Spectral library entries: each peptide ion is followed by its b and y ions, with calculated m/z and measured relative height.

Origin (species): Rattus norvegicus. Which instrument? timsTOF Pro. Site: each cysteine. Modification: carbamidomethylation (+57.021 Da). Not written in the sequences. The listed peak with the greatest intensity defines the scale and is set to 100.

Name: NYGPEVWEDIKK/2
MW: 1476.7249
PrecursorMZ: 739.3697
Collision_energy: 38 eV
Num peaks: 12
335.135 81 b3
388.292 57 y3
503.319 67 y4
561.230 69 b5
632.361 51 y5
660.299 47 b6
818.441 40 y6
846.378 26 b7
917.509 55 y7
1143.604 66 y9
1200.626 100 y10
1331.627 57 b11

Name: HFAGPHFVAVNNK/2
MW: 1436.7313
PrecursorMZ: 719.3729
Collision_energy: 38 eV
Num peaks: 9
261.156 100 y2
474.267 50 y4
794.373 53 b7
893.442 56 b8
1063.547 28 b10
1082.574 84 y10
1153.611 83 y11
1177.590 72 b11
1300.680 41 y12

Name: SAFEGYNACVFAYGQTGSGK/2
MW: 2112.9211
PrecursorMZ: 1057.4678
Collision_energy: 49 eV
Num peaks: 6
634.315 63 y7
797.379 81 y8
868.416 100 y9
1015.484 82 y10
1114.553 78 y11
1622.727 66 y15

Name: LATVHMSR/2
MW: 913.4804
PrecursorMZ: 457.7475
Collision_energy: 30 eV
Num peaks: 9
262.151 35 y2
286.176 27 b3
385.245 31 b4
393.191 27 y3
522.303 12 b5
530.250 100 y4
629.319 29 y5
730.366 42 y6
801.404 53 y7

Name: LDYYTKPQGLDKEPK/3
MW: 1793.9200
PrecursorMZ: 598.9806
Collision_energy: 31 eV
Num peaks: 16
244.166 99 y2
392.182 54 b3
501.303 42 y4
506.277 58 y9++
570.325 65 y10++
616.330 49 y5
620.848 78 y11++
656.293 100 b5
702.380 77 y12++
776.388 68 b13++
783.912 89 y13++
784.388 94 b6
786.436 40 y7
841.425 68 y14++
1011.547 30 y9
1240.690 29 y11

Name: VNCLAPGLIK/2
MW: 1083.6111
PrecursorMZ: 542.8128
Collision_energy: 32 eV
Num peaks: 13
214.119 9 b2
260.197 13 y2
373.281 5 y3
374.149 19 b3
430.302 11 y4
487.233 12 b4
527.355 83 y5
558.270 6 b5
598.392 100 y6
711.476 42 y7
825.429 4 b8
871.507 39 y8
985.550 5 y9